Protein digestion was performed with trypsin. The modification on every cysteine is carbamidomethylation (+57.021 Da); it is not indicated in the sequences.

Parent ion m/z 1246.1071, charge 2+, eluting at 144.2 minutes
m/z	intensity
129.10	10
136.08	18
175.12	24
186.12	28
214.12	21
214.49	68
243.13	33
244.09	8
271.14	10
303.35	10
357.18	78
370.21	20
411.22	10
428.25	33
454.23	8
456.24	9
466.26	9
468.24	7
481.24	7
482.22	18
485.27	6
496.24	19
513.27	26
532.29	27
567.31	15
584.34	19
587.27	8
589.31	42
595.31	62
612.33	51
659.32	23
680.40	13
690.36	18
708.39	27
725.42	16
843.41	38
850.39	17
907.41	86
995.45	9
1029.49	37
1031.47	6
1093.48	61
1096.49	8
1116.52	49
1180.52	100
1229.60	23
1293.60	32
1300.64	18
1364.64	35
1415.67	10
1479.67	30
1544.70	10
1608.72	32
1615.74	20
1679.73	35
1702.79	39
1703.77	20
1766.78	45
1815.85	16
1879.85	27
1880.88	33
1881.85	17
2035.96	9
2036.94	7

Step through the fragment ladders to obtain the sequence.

Precursor record: m/z 1246.1071 | charge 2+ | neutral mass 2490.200 Da.

y ions, from the C-terminus, starting at water plus a proton (19.018):
y1 175.12: +156.10 = R
y ion 532.29: +357.17 = an unassigned stretch
y ion 589.31: +57.02 = G
y ion 690.36: +101.05 = T
y ion 850.39: +160.03 = C(+57.02)
y ion 907.41: +57.02 = G
y ion 1093.48: +186.07 = W
y ion 1180.52: +87.04 = S
y ion 1293.60: +113.08 = L/I
y ion 1364.64: +71.04 = A
y ion 1479.67: +115.03 = D
y ion 1608.72: +129.05 = E
y ion 1766.78: +158.06 = a gap consistent with A + S, or G + T
y ion 1879.85: +113.07 = L/I
Last y -> MH+ (whole peptide): 611.36 = an unassigned stretch

b ladder from the N-terminus, baseline proton = 1.007:
b2 243.13: +242.12 = a gap consistent with E + L/I, or K + N
b3 357.18: +114.05 = N
b4 456.24: +99.06 = V
b5 513.27: +57.03 = G
b6 612.33: +99.06 = V
b7 725.42: +113.09 = L/I

These steps get as far as {242.12}NVGVL{158.06}EDALSWGCTG{357.17}R, leaving the gaps open. I and L are not distinguished.

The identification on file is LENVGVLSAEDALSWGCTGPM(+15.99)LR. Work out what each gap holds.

LE accounts for the 242.12 gap (calc. 242.127).
SA accounts for the 158.06 gap (calc. 158.069).
PM(+15.99)L accounts for the 357.17 gap (calc. 357.172).
Whole peptide: calculated 2490.188 Da, measured 2490.200.

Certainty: very strong
Identified fragments: y1 = 175.12; int NV-CO = 186.12; int NV = 214.12; b2 = 243.13; int EN = 244.09; int NVG = 271.14; b3 = 357.18; int NVGV = 370.21; a4 = 428.25; b4 = 456.24; a5 = 485.27; b5-NH3 = 496.24; b5 = 513.27; y4 = 532.29; a6 = 584.34; y5 = 589.31; b6-NH3 = 595.31; b6 = 612.33; y6 = 690.36; b7-NH3 = 708.39; b7 = 725.42; y8-CH4SO = 843.41; y7 = 850.39; y8 = 907.41; y9-CH4SO = 1029.49; y9 = 1093.48; y21-NH3^2 = 1116.52; y10 = 1180.52; y11-CH4SO = 1229.60; y11 = 1293.60; y12-CH4SO = 1300.64; y12 = 1364.64; y13-CH4SO = 1415.67; y13 = 1479.67; y14 = 1608.72; y15-CH4SO = 1615.74; y15 = 1679.73; y16-CH4SO = 1702.79; y16 = 1766.78; y17 = 1879.85; y19 = 2035.96